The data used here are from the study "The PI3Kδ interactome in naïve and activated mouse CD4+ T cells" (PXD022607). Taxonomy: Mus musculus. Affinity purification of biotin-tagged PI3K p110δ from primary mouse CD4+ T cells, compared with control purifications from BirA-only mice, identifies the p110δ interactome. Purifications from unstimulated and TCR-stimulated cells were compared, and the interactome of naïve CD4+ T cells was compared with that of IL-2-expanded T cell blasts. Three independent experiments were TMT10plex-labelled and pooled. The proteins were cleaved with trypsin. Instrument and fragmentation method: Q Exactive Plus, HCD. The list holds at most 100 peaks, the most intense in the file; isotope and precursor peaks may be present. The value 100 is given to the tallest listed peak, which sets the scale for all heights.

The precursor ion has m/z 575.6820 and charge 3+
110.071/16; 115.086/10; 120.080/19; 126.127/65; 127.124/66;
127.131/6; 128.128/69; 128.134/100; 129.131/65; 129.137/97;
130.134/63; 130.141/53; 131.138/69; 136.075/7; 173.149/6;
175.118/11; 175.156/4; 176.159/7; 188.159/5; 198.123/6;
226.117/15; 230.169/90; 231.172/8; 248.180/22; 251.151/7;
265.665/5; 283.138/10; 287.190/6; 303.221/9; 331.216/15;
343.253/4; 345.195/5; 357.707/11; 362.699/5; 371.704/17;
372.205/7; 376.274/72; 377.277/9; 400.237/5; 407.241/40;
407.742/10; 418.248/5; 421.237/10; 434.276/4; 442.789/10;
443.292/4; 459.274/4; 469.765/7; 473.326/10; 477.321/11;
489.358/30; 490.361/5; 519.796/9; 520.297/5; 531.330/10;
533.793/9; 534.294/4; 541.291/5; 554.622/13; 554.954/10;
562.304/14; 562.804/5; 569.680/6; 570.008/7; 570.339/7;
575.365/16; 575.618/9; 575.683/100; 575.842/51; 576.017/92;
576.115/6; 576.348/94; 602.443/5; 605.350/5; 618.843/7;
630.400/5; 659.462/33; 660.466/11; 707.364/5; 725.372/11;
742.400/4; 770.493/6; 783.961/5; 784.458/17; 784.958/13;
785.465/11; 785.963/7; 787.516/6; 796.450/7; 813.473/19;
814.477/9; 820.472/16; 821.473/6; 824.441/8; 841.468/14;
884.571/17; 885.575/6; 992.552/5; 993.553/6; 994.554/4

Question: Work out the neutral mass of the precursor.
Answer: Neutral mass = 3 × (m/z − 1.00728) = 1724.024 Da.

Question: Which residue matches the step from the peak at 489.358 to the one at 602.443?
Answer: The spacing comes out at 113.085. That corresponds to leucine or isoleucine (L/I), residue mass 113.084.

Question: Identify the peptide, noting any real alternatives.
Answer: [TMT6plex]-DRGPSVPQGLLK[TMT6plex]
Assignment confidence: confident
Not ruled out: none

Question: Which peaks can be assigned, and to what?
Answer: 575.68 precursor(3+), 128.13 tag reporter, 129.14 tag reporter, 576.35 precursor(3+) 13C2, 576.02 precursor(3+) 13C, 230.17 cleaved tag, 376.27 y1, 128.13 tag reporter, 131.14 tag reporter, 127.12 tag reporter, 129.13 tag reporter, 126.13 tag reporter, 130.13 tag reporter, 130.14 tag reporter, 659.46 y4, 489.36 y2, 813.47 a6, 371.70 b5(2+), 884.57 y6, 562.30 b9(2+), 841.47 b6, 660.47 y4 13C, 725.37 b5-NH3, 283.14 int(PQG), 442.79 y6(2+), 421.24 b6(2+), 533.79 b8(2+), 377.28 y1 13C, 814.48 a6 13C, 824.44 b6-NH3, 231.17 cleaved tag 13C, 570.01 precursor-NH3(3+), 469.77 b7(2+), 372.21 b5(2+) 13C, 570.34 precursor-NH3(3+) 13C, 618.84 b10(2+), 251.15 b2(2+), 787.52 y5, 127.13 tag reporter, 885.58 y6 13C, 770.49 y5-NH3, 569.68 precursor-H2O(3+), 362.70 b5-H2O(2+), 562.80 b9(2+) 13C, 490.36 y2 13C, 345.20 b1, 602.44 y3, 541.29 b3-NH3, 534.29 b8(2+) 13C, 434.28 y6-NH3(2+), 443.29 y6(2+) 13C, 742.40 b5

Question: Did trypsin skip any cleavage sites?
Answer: 1 missed, following R2.

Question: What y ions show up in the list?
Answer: y1, y2, y3, y4, y5 and y6.